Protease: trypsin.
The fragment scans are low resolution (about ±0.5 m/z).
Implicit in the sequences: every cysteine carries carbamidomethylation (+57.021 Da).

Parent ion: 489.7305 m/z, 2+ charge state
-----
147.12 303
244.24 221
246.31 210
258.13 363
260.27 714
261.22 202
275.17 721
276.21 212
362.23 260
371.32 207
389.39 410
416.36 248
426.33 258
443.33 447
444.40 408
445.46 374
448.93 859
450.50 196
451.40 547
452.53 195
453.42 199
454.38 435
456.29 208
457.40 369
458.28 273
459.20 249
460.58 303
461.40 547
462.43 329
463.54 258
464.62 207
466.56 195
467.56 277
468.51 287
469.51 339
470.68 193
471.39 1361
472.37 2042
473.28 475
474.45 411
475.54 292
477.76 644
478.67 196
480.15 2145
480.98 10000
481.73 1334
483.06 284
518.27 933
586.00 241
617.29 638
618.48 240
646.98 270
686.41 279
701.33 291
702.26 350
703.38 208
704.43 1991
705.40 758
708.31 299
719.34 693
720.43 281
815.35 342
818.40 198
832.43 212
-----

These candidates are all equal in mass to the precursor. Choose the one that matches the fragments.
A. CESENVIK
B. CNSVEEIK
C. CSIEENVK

Answer: B

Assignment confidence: secure
Ions assigned:
147.12 → y(1)
258.13 → b(2)-NH3
260.27 → y(2)
275.17 → b(2)
362.23 → b(3)
371.32 → y(3)-H2O
389.39 → y(3)
443.33 → b(4)-H2O
461.40 → b(4)
480.98 → precursor-H2O++
518.27 → y(4)
686.41 → y(6)-H2O
701.33 → b(6)-H2O
702.26 → b(6)-NH3
703.38 → b(6)-NH3 isotope
704.43 → y(6)
705.40 → y(6) isotope
719.34 → b(6)
720.43 → b(6) isotope
815.35 → b(7)-NH3
832.43 → b(7)